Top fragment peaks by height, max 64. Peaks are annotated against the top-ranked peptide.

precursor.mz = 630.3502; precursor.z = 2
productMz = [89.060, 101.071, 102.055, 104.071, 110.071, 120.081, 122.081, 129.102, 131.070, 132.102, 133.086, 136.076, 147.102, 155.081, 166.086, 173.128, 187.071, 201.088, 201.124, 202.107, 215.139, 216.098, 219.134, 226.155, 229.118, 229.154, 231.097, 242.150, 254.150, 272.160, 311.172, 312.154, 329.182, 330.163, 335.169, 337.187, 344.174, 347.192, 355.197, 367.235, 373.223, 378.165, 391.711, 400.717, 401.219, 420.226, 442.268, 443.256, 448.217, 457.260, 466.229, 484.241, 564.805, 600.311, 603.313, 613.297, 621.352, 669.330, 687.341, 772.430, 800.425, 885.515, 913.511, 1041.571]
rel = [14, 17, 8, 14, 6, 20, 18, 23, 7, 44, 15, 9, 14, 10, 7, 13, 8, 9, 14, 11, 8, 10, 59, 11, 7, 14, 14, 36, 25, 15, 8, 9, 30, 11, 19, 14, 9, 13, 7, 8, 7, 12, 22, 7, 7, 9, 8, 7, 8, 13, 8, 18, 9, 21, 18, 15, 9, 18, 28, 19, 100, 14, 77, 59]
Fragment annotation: 101.071 is Q immonium, 102.055 is E immonium, 132.102 is y_1, 201.124 is y_2-H2O, 216.098 is int. SQ, 219.134 is y_2, 242.150 is int. LQ, 329.182 is y_3-H2O, 330.163 is y_3-NH3, 335.169 is b_6-H2O 2+, 344.174 is b_6 2+, 347.192 is y_3, 391.711 is b_7-H2O 2+, 400.717 is b_7 2+, 442.268 is y_4-H2O, 457.260 is b_8 2+, 564.805 is b_10 2+, 600.311 is b_5, 621.352 is precursor-H2O 2+, 669.330 is b_6-H2O, 687.341 is b_6, 772.430 is a_7, 800.425 is b_7, 885.515 is a_8, 913.511 is b_8, 1041.571 is b_9
Candidate: RESQVSILQSL
Probability correct: 0.99
Not ruled out: n/a
Mods: none
Mass error: -1.8 ppm
Intensity explained: 60%
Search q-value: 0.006
Organism: Homo sapiens
Order taken from the database: R1-V5

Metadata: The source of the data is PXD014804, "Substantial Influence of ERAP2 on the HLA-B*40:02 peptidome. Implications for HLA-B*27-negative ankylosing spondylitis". In terms of species, the sample is from Homo sapiens. Recorded for this sample: strain: HMy2.C1R transfected with HLA-B*40:02; material: B lymphoblastoid cells; extract: HLA class I-bound peptides (W6/32 immunoaffinity, acid elution). The samples were not digested with a protease. How were the spectra acquired? On Q Exactive, using HCD.